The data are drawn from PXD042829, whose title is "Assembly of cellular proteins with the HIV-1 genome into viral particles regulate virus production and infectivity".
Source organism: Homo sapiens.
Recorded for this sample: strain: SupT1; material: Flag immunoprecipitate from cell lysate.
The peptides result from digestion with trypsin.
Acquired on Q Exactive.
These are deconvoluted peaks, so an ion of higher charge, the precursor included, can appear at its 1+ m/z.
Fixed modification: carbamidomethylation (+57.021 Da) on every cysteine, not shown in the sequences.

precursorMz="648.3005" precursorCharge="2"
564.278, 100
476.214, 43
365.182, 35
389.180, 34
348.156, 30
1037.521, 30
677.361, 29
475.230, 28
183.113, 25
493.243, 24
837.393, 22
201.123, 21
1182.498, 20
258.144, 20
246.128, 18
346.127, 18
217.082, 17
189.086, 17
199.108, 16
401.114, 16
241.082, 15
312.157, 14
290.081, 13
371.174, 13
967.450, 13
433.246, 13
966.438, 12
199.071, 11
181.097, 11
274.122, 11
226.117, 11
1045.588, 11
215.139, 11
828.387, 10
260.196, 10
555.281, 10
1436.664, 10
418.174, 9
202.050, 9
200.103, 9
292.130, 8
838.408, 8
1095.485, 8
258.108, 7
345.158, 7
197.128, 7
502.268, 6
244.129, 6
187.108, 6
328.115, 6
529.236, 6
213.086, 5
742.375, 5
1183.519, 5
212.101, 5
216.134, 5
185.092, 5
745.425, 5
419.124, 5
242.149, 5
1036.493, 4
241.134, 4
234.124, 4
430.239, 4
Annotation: 183.11 = b2-H2O, 189.09 = SE-CO internal, 199.07 = SE-H2O internal, 200.10 = AQ internal, 201.12 = b2, 217.08 = SE internal, 246.13 = CI-CO internal, 274.12 = CI internal, 290.08 = EC internal, 312.16 = b3-H2O, 328.12 = SEE-H2O internal, 345.16 = CIA internal, 346.13 = SEE internal, 348.16 = y2-NH3, 365.18 = y2, 401.11 = EEC-H2O internal, 418.17 = AQW(+31.99) internal, 419.12 = EEC internal, 475.23 = y3-H2O, 476.21 = y3-NH3, 493.24 = y3, 564.28 = y4, 677.36 = y5, 837.39 = y6, 966.44 = y7, 967.45 = y7 M+1, 1095.49 = y8
Proposed peptide: ISEECIAQW(+31.99)K (probable)
PTMs: dioxidation on W9
Calculated monoisotopic mass: 1294.5864 Da
Explained intensity: 61%
Cleavages seen: 7 of 9
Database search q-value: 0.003
Protein match: Tyrosine--tRNA ligase, cytoplasmic (YARS1, P54577)
Protein positions: 497-506
Species: Homo sapiens
Order taken from the database: I1-S2, W9-K10